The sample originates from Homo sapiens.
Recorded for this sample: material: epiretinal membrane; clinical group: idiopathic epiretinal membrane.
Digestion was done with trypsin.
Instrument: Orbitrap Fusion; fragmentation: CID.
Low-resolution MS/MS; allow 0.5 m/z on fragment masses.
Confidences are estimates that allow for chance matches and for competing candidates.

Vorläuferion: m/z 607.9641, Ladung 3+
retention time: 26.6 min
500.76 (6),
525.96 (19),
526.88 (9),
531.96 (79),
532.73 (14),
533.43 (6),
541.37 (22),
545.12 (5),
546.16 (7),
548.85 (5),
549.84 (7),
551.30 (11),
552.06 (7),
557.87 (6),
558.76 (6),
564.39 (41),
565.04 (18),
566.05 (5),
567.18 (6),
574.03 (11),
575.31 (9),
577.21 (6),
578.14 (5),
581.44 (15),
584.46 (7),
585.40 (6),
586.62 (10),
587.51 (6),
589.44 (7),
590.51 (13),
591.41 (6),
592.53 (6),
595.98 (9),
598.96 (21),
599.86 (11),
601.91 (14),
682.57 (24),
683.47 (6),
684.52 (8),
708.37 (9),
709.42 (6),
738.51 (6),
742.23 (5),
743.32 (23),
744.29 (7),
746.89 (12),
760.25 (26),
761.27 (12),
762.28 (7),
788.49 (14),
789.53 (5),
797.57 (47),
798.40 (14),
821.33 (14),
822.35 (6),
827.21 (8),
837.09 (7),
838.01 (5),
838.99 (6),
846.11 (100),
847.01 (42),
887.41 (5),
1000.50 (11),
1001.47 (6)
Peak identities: 708.37 -> y6; 821.33 -> y7 +L; 531.96 -> y9++ +LK; 589.44 -> y10++ +D; 682.57 -> y12++ +GE; 746.89 -> y13++ +E; 797.57 -> y14++ +T; 846.11 -> y15++ +P; 564.39 -> y15+++; 760.25 -> b7; 557.87 -> b10++ +LKL; 742.23 -> b7-H2O; 761.27 -> b7 13C; 822.35 -> y7 13C
Top candidate: MPTEGEDLKLSC[+57.0215]TVNK (0.99)
Modified residues: carbamidomethylation on C12
Elemental formula: C75H128N20O28S2
Calculated monoisotopic mass: 1820.8648 Da
Backbone bonds with an ion: 8 of 15
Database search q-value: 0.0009
Protein's organism: Homo sapiens
Neutral mass: 1820.870 Da